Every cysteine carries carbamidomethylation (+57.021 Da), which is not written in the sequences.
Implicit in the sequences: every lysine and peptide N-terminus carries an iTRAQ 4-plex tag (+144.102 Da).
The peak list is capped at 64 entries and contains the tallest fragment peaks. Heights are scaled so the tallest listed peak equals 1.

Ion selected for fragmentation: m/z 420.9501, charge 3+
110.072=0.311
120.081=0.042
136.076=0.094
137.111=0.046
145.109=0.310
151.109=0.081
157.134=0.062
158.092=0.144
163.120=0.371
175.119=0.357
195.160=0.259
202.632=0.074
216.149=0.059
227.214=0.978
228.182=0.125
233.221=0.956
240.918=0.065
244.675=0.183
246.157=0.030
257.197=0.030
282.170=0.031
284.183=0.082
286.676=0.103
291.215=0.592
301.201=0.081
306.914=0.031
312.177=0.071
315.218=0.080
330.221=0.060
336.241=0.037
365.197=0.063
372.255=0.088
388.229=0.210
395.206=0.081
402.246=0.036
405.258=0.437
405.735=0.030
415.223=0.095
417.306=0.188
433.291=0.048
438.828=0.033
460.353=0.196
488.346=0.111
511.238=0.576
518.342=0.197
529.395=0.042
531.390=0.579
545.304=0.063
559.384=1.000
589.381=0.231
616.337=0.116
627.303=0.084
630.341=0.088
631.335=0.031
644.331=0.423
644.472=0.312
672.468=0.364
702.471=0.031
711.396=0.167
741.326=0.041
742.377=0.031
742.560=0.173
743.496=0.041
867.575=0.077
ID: KAALALNK
Posterior probability: 99%
Runners-up: none found
Mods: only the fixed ones | Molecular formula: C49[13C]9H105N14[15N]3O13 | Calculated mass: 1259.8291 Da | Precursor mass error: -0.5 ppm | Bond coverage: 7 of 7 | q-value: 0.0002 | Neutral mass: 1259.828 Da | Stretches of unproven order: none
Labelled peaks: intact tag at 145.11 | b2^2+ at 244.68 | y4-17^2+ at 286.68 | y1 at 291.22 | b5^2+ at 372.26 | y2-17 at 388.23 | y2 at 405.26 | b1 at 417.31 | a2 at 460.35 | b2 at 488.35 | y3 at 518.34 | a3 at 531.39 | b3 at 559.38 | y4 at 589.38 | a4 at 644.47 | b4 at 672.47 | y5 at 702.47 | b5 at 743.50

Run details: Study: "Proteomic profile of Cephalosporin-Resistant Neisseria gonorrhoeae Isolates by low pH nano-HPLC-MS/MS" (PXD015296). Source species: Neisseria gonorrhoeae. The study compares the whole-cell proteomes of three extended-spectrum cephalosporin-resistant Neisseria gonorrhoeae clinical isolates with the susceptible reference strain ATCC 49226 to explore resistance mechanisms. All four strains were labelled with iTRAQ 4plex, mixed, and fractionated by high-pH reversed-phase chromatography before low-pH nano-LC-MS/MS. Conditions of this sample: material: cells; medium: GC agar; time: 20 h growth; extract: whole-cell lysate, tryptic peptides; itraq channels: reference strain ATCC 49226 (114) and three cephalosporin-resistant clinical isolates (115, 116, 117). Peptides were produced with trypsin as the protease. Instrument used: Q Exactive.